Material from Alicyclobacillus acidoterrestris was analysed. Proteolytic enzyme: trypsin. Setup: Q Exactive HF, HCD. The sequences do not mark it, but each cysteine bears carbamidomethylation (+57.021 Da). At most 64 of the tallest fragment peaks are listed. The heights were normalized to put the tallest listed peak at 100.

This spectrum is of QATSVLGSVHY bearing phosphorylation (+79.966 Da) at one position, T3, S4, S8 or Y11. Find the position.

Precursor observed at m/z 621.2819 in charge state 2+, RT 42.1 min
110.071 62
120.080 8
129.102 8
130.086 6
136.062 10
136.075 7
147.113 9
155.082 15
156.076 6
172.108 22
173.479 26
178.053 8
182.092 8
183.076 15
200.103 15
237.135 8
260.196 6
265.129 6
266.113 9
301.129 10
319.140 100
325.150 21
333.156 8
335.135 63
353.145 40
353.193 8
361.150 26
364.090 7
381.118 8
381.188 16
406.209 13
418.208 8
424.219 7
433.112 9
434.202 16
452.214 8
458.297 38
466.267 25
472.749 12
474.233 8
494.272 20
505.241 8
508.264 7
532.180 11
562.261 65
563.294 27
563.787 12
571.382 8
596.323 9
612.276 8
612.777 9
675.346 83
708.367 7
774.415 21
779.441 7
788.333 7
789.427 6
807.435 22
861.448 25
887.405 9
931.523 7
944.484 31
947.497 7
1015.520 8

The ion evidence from b3 at 381.118 and y8 at 861.448 matches a modified T3 and not a modification on S4. When tested against y5 at 562.261, y6 at 675.346 and y8 at 861.448, the placement at T3 holds and the placement at S8 does not. T3 accounts for y2 at 319.140, y5 at 562.261 and y6 at 675.346, which Y11 cannot do. T3 carries the modification: QAT[Phospho]SVLGSVHY.

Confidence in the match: 0.99
Marked peaks:
  110.071 imm H
  136.075 imm Y
  172.108 a2
  182.092 b2-H2O
  183.076 b2-NH3
  200.103 b2
  237.135 internal-VH
  301.129 y2-H2O
  319.140 y2
  364.090 b3-NH3
  381.118 b3
  381.188 internal-GSVH
  418.208 y3
  472.749 y9-H3PO4(2+)
  505.241 y4
  508.264 y10-H3PO4(2+)
  562.261 y5
  612.276 precursor-H2O(2+)
  612.777 precursor-H2O(2+) 13C
  675.346 y6
  774.415 y7
  861.448 y8
  944.484 y9-H3PO4
  1015.520 y10-H3PO4